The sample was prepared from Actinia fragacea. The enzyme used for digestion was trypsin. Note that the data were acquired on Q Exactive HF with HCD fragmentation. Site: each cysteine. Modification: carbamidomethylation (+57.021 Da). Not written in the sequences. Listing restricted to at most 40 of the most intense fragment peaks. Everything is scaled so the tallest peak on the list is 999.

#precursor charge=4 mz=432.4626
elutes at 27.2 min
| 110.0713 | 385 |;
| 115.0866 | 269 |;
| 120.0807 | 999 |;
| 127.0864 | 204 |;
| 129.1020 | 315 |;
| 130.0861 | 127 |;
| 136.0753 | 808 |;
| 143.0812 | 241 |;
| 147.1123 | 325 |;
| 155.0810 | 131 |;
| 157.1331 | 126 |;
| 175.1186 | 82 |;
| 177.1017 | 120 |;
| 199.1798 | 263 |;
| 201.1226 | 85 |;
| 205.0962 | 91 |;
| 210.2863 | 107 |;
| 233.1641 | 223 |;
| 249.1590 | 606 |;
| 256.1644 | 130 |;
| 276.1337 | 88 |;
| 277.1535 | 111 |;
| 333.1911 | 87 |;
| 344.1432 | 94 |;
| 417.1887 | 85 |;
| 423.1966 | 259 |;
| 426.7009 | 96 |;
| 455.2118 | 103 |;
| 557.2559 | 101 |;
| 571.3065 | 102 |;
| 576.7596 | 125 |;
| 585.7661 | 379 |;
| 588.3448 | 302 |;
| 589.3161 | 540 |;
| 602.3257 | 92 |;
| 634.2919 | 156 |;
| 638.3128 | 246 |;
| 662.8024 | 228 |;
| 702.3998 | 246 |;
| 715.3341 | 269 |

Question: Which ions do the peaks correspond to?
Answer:
imm. H 110.0713
a2 115.0866
imm. F 120.0807
int GP-CO 127.0864
y1-H2O 129.1020
y1-NH3 130.0861
b2 143.0812
y1 147.1123
int GP 155.0810
y3-H2O^2 177.1017
int FG 205.0962
b3 256.1644
y13^3 423.1966
y8^2 426.7009
y9^2 455.2118
y11^2 557.2559
y12-H2O^2 576.7596
y12^2 585.7661
y13^2 634.2919
y14^2 662.8024
y7 715.3341

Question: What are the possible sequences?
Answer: AALFGPGGFGHGGTESHK, probability 99%

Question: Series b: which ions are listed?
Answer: b2 and b3.

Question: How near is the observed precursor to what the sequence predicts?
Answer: theoretical_mz=432.4629; error=-0.6 ppm.

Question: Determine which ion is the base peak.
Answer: The signal at m/z 120.0807 is annotated imm. F: the immonium ion of phenylalanine.